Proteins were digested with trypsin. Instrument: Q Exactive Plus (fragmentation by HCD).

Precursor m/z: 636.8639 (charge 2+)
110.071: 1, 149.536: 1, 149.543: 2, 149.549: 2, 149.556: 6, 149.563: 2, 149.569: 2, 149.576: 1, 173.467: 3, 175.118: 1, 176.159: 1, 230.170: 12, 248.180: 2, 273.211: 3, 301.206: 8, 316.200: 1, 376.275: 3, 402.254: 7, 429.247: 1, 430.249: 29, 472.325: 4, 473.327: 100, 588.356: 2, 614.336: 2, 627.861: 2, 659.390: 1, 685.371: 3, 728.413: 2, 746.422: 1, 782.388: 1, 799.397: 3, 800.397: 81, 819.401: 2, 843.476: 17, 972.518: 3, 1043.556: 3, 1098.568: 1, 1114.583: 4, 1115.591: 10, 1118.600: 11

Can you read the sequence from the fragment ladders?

The uncharged mass of the precursor at m/z 636.8639 (2+) is 1271.713 Da.

Stepping through the y ions from the C-terminus, beginning from water plus a proton (19.018):
y1 376.275: +357.257 = K(+229.16)
y2 473.327: +97.052 = P
y3 588.356: +115.029 = D
y4 659.390: +71.034 = A
y5 746.422: +87.032 = S
y6 843.476: +97.054 = P
y7 972.518: +129.042 = E
Final y -> MH+: 300.20 = A with the terminal +229.16

Take a proton (1.007) as the start and read the b series from the N-terminus:
b1 301.206: +300.199 = A with the terminal +229.16
b2 430.249: +129.043 = E
b4 614.336: +184.087 = a gap that may be P + S (this step gives no order)
b5 685.371: +71.035 = A
b6 800.397: +115.026 = D
MH+ less water exceeds the last b ion by 454.31, corresponding to a gap that may be K(+229.16) + P (this step gives no order)

The peptide [+229.1629]-AEPSADPK[+229.1629] is the match, with a theoretical mass of 1271.713 Da.

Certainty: firm, 99%
Marked peaks:
  230.170 whole tag
  273.211 a1
  301.206 b1
  376.275 y1
  402.254 a2
  430.249 b2
  473.327 y2
  588.356 y3
  614.336 b4
  627.861 parent-H2O++
  659.390 y4
  685.371 b5
  728.413 y5-H2O
  746.422 y5
  782.388 b6-H2O
  800.397 b6
  843.476 y6
  972.518 y7